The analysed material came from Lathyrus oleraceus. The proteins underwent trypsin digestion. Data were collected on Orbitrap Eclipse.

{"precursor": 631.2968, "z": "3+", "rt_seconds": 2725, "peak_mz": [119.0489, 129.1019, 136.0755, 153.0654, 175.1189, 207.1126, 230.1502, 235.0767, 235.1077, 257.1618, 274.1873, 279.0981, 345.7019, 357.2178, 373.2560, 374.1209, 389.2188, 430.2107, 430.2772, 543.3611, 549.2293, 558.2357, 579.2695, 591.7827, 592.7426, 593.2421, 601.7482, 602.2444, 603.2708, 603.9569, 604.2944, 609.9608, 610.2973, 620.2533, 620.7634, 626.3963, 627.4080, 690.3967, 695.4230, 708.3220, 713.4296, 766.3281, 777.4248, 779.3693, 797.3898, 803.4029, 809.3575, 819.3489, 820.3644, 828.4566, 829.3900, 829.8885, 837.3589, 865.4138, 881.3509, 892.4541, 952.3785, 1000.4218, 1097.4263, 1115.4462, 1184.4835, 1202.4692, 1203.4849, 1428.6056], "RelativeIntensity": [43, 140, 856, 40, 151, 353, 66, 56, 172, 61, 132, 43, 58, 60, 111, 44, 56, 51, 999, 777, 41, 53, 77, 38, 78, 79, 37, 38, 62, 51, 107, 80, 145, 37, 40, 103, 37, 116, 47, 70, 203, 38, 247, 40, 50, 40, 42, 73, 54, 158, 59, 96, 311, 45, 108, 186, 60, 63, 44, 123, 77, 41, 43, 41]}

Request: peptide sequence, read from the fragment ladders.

Precursor m/z 631.2968, charge 3+, neutral mass 1890.869 Da.

Series: y; read from: C-terminus; start: water plus a proton (19.018):
y1 175.1189: +156.1011 = R
y2 274.1873: +99.0684 = V
y3 373.2560: +99.0687 = V
y4 430.2772: +57.0212 = G
y5 543.3611: +113.0839 = L/I
y6 690.3967: +147.0356 = M(+15.99)
y7 777.4248: +87.0281 = S
y8 892.4541: +115.0293 = D
Final y -> MH+: 999.42 = unidentified residues

From the N-terminus, the b series, with one proton (1.007) as its origin:
b2 235.1077: +234.1004 = a gap that could be A + Y, or F + S, or H + P
b? 579.2695: +344.1618 = unidentified residues
b? 708.3220: +129.0525 = E
b? 837.3589: +129.0369 = E
b? 1000.4218: +163.0629 = Y
b? 1115.4462: +115.0244 = D
b? 1202.4692: +87.0230 = S

So far the sequence reads <234.1004><344.1618>EEYDSM[+15.9949]LGVVR, with masses in place of the unread parts. Any L could be I.

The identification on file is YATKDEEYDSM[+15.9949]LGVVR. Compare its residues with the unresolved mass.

234.1004 = YA (calculated 234.100)
344.1618 = TKD (calculated 344.170)
Peptide mass: 1890.867 Da (calculated).

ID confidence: firm, 99%
Marked peaks:
136.0755: imm(Y)
175.1189: y1
207.1126: a2
230.1502: internal TK
235.0767: internal SM[+15.9949]
235.1077: b2
257.1618: y2-NH3
274.1873: y2
279.0981: internal YD
345.7019: y6^2
357.2178: y7-CH4SO^2
373.2560: y3
374.1209: internal DEE
389.2188: y7^2
430.2772: y4
543.3611: y5
549.2293: b9-H2O^2
558.2357: b9^2
579.2695: b5
592.7426: b10-H2O^2
593.2421: b10-H2O^2 M+1
601.7482: b10^2
602.2444: b10^2 M+1
609.9608: precursor-CH4SO^3
610.2973: precursor-CH4SO^3 M+1
626.3963: y6-CH4SO
690.3967: y6
708.3220: b6
713.4296: y7-CH4SO
777.4248: y7
797.3898: y14-CH4SO^2
819.3489: b7-H2O
828.4566: y8-CH4SO
829.3900: y14^2
829.8885: y14^2 M+1
837.3589: b7
892.4541: y8
1000.4218: b8
1097.4263: b9-H2O
1115.4462: b9
1184.4835: b10-H2O
1202.4692: b10